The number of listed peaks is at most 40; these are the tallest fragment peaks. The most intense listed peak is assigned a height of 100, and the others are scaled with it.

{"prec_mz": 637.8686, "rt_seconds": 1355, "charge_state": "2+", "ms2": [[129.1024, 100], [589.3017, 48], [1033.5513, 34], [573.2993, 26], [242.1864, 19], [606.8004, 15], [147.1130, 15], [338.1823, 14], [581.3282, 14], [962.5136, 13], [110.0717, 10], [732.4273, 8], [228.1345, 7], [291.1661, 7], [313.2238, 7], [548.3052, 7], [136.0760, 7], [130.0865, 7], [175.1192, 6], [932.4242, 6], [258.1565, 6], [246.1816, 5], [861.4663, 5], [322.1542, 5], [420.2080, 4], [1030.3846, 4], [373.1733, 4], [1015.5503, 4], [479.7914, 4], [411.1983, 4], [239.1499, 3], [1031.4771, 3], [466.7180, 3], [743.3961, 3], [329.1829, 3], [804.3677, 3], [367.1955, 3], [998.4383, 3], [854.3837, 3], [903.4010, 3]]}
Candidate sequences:
#1 LKATEAIKESGK (prob. 99%)
Elemental formula: C55H99N15O19 | Monoisotopic mass: 1273.7242 Da | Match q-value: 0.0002 | From protein: Treacle protein (Tcof1, O08784) | Protein positions: 1172-1183 | Taxon: Mus musculus | Precursor neutral mass: 1273.723 Da
Labelled peaks: [(129.1024, "y_1-18"), (1033.5513, "y_10"), (242.1864, "b_2"), (147.1130, "y_1"), (581.3282, "y_11^2"), (962.5136, "y_9"), (732.4273, "y_7"), (291.1661, "y_3"), (313.2238, "b_3"), (548.3052, "y_5"), (130.0865, "y_1-17"), (861.4663, "y_8"), (420.2080, "y_4"), (373.1733, "ATEA internal"), (1015.5503, "y_10-18")]

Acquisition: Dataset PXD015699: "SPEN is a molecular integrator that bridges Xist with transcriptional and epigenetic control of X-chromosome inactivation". The sample was prepared from Mus musculus. The digestion used trypsin. The peptide ions were fragmented by HCD; the mass spectrometer was Q Exactive HF-X.